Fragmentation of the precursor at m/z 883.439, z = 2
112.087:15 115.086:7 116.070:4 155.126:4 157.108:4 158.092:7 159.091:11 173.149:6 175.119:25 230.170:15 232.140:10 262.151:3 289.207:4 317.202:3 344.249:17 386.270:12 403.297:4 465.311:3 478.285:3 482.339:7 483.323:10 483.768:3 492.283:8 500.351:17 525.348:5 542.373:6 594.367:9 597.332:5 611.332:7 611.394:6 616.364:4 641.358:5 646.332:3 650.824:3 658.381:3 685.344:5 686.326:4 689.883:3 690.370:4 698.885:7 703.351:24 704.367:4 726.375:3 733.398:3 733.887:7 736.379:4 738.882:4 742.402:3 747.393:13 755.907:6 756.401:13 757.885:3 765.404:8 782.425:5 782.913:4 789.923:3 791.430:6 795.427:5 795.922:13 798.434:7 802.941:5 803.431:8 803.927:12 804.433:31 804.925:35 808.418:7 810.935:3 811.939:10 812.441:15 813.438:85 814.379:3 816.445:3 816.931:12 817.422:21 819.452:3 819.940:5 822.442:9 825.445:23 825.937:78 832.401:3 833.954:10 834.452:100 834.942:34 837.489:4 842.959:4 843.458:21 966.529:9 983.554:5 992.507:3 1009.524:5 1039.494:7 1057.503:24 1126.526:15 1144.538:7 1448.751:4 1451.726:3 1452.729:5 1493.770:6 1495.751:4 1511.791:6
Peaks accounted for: [(112.087, "immonium R-NH3"), (157.108, "y1-H2O+"), (158.092, "y1-NH3+"), (159.091, "immonium W"), (175.119, "y1+"), (230.170, "intact tag"), (262.151, "y2+"), (386.270, "b1+"), (525.348, "b2-NH3+"), (542.373, "b2+"), (611.394, "b3-H3PO4+"), (646.332, "y5+"), (650.824, "b9-H2O++"), (685.344, "y6-H2O+"), (686.326, "y6-NH3+"), (703.351, "y6+"), (747.393, "b11-H3PO4++"), (814.379, "y7-H2O+"), (832.401, "y7+"), (834.452, "parent-H3PO4++"), (1039.494, "y9-H2O+"), (1057.503, "y9+"), (1126.526, "y10-H3PO4+"), (1493.770, "b11-H3PO4+")]
Best match: [+229.1629]-RRS[+79.9663]PQEGPTWSR [moderate, 75%]; [+229.1629]-RRSPQEGPTWS[+79.9663]R [very low, 15%]; [+229.1629]-RRSPQEGPT[+79.9663]WSR [very low, 10%]
Too few site-determining ions to place the modification firmly.
Protein match: Centrosomal protein of 170 kDa protein B (CEP170B, Q9Y4F5)
Protein positions: 770-781

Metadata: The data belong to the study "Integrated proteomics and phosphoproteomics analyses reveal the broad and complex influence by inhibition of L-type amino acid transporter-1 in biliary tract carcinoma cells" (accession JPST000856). The biological material was derived from Homo sapiens. Conditions of this sample: strain: HuCCT1; material: biliary tract cancer cells; extract: IMAC phosphopeptide enrichment. Proteins were proteolysed with trypsin. The mass spectrometer used for acquisition was Q Exactive.